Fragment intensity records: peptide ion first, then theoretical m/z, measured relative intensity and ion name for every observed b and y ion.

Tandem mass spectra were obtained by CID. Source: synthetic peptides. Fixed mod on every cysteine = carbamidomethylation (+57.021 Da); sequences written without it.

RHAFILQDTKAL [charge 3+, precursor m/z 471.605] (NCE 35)
147.587 <3> b2^2;
183.106 <3> b3^2;
203.139 <5> y2;
256.640 <12> b4^2;
294.167 <4> b2;
313.182 <29> b5^2;
331.234 <5> y3;
338.187 <25> y6^2;
365.204 <10> b3;
369.724 <80> b6^2;
394.729 <54> y7^2;
432.282 <28> y4;
433.753 <63> b7^2;
491.267 <30> b8^2;
512.273 <35> b4;
524.805 <14> y9^2;
541.791 <12> b9^2;
547.309 <76> y5;
560.324 <4> y10^2;
605.838 <39> b10^2;
625.357 <100> b5;
628.854 <7> y11^2;
641.357 <100> b11^2;
675.367 <63> y6;
738.441 <23> b6;
788.451 <17> y7;
901.535 <2> y8;
1082.574 <1> b9

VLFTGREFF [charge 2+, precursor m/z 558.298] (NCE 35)
166.086 <5> y1;
213.160 <32> b2;
313.155 <4> y2;
360.228 <11> b3;
452.222 <66> y7^2;
461.276 <25> b4;
475.758 <18> b8^2;
508.764 <4> y8^2;
518.297 <1> b5;
598.298 <2> y4;
655.320 <29> y5;
674.398 <3> b6;
756.367 <37> y6;
803.441 <8> b7;
903.436 <100> y7;
950.509 <25> b8;
1016.520 <3> y8

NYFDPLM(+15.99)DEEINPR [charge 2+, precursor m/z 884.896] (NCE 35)
272.172 <12> y2;
278.114 <7> b2;
386.215 <22> y3;
425.182 <17> b3;
436.709 <2> y7^2;
499.299 <8> y4;
540.209 <18> b4;
615.295 <33> y10^2;
628.341 <8> y5;
637.262 <1> b5;
672.809 <10> y11^2;
746.343 <44> y12^2;
750.346 <6> b6;
757.384 <7> y6;
827.875 <7> y13^2;
872.411 <14> y7;
897.381 <5> b7;
1012.408 <4> b8;
1019.446 <13> y8;
1132.530 <3> y9;
1141.451 <4> b9;
1229.583 <100> y10;
1270.493 <6> b10;
1344.610 <55> y11;
1383.577 <27> b11;
1491.678 <17> y12;
1497.620 <21> b12

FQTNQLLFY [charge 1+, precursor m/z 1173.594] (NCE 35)
377.182 <1> b3;
442.234 <1> y3;
491.225 <6> b4;
619.283 <14> b5;
683.376 <9> y5;
732.367 <27> b6;
797.419 <1> y6;
845.452 <74> b7;
898.467 <6> y7;
992.520 <100> b8;
1026.526 <4> y8

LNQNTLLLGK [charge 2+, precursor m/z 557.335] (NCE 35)
204.134 <54> y2;
228.134 <36> b2;
317.218 <61> y3;
356.193 <14> b3;
430.302 <50> y4;
443.771 <28> y8^2;
470.236 <8> b4;
500.793 <64> y9^2;
543.386 <24> y5;
571.283 <5> b5;
644.434 <30> y6;
684.367 <10> b6;
758.477 <59> y7;
797.452 <15> b7;
886.536 <100> y8;
910.536 <26> b8;
967.557 <3> b9;
1000.579 <9> y9

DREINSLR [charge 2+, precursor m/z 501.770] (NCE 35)
175.119 <5> y1;
272.135 <2> b2;
375.235 <2> y3;
401.178 <1> b3;
444.257 <100> y7^2;
489.278 <4> y4;
602.362 <5> y5;
628.305 <2> b5;
715.337 <4> b6;
731.405 <7> y6;
828.421 <8> b7

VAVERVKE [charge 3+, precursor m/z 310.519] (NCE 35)
148.060 <2> y1;
171.113 <13> b2;
330.687 <3> y5^2;
380.222 <100> y6^2;
391.748 <1> b7^2;
415.740 <73> y7^2